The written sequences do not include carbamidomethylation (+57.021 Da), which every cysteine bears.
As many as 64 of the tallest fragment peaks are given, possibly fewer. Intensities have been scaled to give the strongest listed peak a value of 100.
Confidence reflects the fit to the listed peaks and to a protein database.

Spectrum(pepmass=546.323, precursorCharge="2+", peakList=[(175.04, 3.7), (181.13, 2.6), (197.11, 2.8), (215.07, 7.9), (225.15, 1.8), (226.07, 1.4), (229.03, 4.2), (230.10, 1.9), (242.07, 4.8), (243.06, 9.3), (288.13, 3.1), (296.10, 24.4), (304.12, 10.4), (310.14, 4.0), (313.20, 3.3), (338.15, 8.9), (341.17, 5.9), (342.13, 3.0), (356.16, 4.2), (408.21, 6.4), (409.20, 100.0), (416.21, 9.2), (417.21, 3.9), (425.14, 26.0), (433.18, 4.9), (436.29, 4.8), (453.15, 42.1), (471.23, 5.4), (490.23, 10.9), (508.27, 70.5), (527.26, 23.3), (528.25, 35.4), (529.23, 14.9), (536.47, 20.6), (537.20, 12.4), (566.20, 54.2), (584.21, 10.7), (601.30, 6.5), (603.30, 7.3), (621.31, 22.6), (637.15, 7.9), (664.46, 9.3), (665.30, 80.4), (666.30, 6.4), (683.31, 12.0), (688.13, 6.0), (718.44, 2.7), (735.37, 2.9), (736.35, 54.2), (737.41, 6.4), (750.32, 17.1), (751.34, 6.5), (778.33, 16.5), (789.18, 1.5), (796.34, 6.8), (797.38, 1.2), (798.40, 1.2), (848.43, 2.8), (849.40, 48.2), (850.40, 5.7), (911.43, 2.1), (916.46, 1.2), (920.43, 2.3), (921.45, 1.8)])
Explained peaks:
- 181.13: y1
- 296.10: y2
- 409.20: y3
- 508.27: y4
- 621.31: y5
- 736.35: y6
- 849.40: y7
- 425.14: y7 2+
- 243.06: b2
- 356.16: b3
- 471.23: b4
- 584.21: b5
- 683.31: b6
- 796.34: b7
- 911.43: b8
- 490.23: y4-H2O
- 603.30: y5-H2O
- 718.44: y6-H2O
- 416.21: y7-H2O 2+
- 338.15: b3-H2O
- 453.15: b4-H2O
- 566.20: b5-H2O
- 665.30: b6-H2O
- 778.33: b7-H2O
- 215.07: a2
- 537.20: p-H2O 2+
- 666.30: b6-H2O 13C
- 737.41: y6 13C
- 797.38: b7 13C
- 850.40: y7 13C
Putative peptide: EIIDLVLDR(+6)
Match probability: 99%
Alternative assignments: none found
Modifications: a heavy SILAC label on R9
Calculated mass: 1090.6330 Da
Intensity explained: 74%
Backbone bonds with an ion: 7 of 8

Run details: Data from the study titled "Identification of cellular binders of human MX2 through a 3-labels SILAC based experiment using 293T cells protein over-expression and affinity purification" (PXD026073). Sample: Homo sapiens. Experimental condition: strain: 293T; material: cell lysate; extract: streptavidin affinity purification. The peptides result from digestion with trypsin. Spectra were acquired on LTQ Orbitrap Velos. Expect fragment mass errors of up to 0.5 m/z.